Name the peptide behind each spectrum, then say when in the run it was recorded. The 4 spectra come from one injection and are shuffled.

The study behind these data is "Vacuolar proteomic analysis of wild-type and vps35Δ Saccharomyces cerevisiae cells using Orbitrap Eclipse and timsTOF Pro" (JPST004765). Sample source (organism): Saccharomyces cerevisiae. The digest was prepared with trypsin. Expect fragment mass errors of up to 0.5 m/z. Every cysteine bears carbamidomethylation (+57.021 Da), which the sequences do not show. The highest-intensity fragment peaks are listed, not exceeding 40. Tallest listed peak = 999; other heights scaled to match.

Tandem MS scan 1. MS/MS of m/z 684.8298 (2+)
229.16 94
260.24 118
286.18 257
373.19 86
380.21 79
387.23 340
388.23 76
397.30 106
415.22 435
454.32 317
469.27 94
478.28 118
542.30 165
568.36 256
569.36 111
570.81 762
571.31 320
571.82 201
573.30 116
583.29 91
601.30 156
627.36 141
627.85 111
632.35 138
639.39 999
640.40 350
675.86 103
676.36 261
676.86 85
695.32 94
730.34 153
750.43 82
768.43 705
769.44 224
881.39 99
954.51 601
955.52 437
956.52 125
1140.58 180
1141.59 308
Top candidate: DIGEWEANGHLK
Assignment confidence: near certain
Assignments: 229.16 -> b2, 260.24 -> y2, 286.18 -> b3, 380.21 -> y3-17, 387.23 -> a4, 397.30 -> y3, 415.22 -> b4, 454.32 -> y4, 542.30 -> y9^2, 568.36 -> y5, 569.36 -> y5 isotope, 570.81 -> y10^2, 573.30 -> a5, 583.29 -> b5-18, 601.30 -> b5, 627.36 -> y11^2, 639.39 -> y6, 640.40 -> y6 isotope, 675.86 -> precursor-18^2, 730.34 -> b6, 750.43 -> y7-18, 768.43 -> y7, 769.44 -> y7 isotope, 954.51 -> y8, 955.52 -> y8 isotope, 1140.58 -> y10
Recorded at 13.5 min

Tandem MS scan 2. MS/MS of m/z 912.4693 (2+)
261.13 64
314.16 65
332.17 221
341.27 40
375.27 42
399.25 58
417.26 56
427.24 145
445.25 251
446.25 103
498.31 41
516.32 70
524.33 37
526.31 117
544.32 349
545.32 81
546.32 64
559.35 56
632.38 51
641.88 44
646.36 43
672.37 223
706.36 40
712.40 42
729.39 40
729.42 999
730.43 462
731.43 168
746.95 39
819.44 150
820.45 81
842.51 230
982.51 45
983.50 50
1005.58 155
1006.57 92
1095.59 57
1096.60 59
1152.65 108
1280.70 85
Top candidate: EMALVQFYIPQEISR
Assignment confidence: near certain
Assignments: 261.13 -> b2, 314.16 -> b3-18, 332.17 -> b3, 375.27 -> y3, 417.26 -> a4, 427.24 -> b4-18, 445.25 -> b4, 446.25 -> b4 isotope, 516.32 -> a5, 526.31 -> b5-18, 544.32 -> b5, 545.32 -> b5 isotope, 632.38 -> y5, 672.37 -> b6, 712.40 -> y6-17, 729.42 -> y6, 730.43 -> y6 isotope, 746.95 -> y12^2, 819.44 -> b7, 820.45 -> b7 isotope, 842.51 -> y7, 982.51 -> b8, 1005.58 -> y8, 1006.57 -> y8 isotope, 1095.59 -> b9, 1152.65 -> y9, 1280.70 -> y10
Recorded at 23.6 min

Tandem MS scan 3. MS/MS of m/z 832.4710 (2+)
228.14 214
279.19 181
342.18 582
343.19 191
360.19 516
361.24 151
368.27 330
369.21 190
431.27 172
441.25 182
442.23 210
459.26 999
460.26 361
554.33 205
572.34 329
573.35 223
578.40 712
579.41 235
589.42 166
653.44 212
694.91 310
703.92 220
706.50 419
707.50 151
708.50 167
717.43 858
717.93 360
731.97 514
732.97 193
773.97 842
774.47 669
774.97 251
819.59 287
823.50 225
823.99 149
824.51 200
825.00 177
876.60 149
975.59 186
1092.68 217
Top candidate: NSSAVITDGLKPIHIV
Assignment confidence: near certain
Assignments: 342.18 -> b4-18, 360.19 -> b4, 361.24 -> b4 isotope, 368.27 -> y3, 431.27 -> a5, 441.25 -> b5-18, 442.23 -> b5-17, 459.26 -> b5, 460.26 -> b5 isotope, 554.33 -> b6-18, 572.34 -> b6, 578.40 -> y5, 579.41 -> y5 isotope, 706.50 -> y6, 707.50 -> y6 isotope, 717.43 -> b14^2, 731.97 -> y14^2, 773.97 -> b15^2, 819.59 -> y7, 823.50 -> precursor-18^2, 876.60 -> y8, 1092.68 -> y10
Recorded at 18.7 min

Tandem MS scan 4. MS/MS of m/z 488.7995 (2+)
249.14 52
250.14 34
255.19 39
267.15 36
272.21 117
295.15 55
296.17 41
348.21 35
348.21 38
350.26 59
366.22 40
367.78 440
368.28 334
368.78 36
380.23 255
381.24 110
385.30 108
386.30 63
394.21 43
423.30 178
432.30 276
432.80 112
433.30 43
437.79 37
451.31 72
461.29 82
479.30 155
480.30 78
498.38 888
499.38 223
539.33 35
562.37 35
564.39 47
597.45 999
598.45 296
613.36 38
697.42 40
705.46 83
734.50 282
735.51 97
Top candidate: IEHVIIPR
Assignment confidence: near certain
Assignments: 255.19 -> y2-17, 272.21 -> y2, 367.78 -> y6^2, 380.23 -> b3, 385.30 -> y3, 423.30 -> y7-18^2, 432.30 -> y7^2, 451.31 -> a4, 461.29 -> b4-18, 479.30 -> b4, 498.38 -> y4, 499.38 -> y4 isotope, 564.39 -> a5, 597.45 -> y5, 598.45 -> y5 isotope, 705.46 -> b6, 734.50 -> y6, 735.51 -> y6 isotope
Recorded at 12.8 min